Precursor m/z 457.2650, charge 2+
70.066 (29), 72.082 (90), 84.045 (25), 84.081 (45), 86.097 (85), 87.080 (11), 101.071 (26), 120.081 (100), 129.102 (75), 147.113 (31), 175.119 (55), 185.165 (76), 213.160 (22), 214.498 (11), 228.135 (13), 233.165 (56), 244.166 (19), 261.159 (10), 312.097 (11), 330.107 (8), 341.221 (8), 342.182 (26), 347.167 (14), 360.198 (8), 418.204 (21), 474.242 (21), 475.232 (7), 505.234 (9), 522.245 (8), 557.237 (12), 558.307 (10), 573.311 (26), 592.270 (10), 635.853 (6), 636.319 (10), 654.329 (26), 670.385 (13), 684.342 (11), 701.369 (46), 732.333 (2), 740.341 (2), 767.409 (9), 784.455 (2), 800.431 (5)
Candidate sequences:
#1 LVQVNGQR 0.99
Modified residues: none
Elemental formula: C38H68N14O12
Calculated mass: 912.5141 Da
Precursor mass error: +1.5 ppm
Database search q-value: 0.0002
Protein: Dead end protein homolog 1 (Dnd1, Q6VY05)
What each peak is: y1 175.119 | y3 360.198 | y4 474.242 | y5 573.311 | y6 701.369 | y7 800.431 | b2 213.160 | b3 341.221 | y6-NH3 684.342 | a2 185.165 | internal VQ 228.135 | V immonium 72.082 | Q-NH3 immonium 84.045 | L/I immonium 86.097 | Q immonium 101.071

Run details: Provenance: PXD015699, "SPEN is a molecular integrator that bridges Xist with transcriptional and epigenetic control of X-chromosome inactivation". Taxonomy: Mus musculus. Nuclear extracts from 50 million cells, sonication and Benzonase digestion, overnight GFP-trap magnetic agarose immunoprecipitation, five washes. Sample details: material: nuclear extract; extract: GFP-trap immunoprecipitate. Cleavage enzyme: trypsin. The instrument in this experiment was Q Exactive HF-X; ions were fragmented by HCD.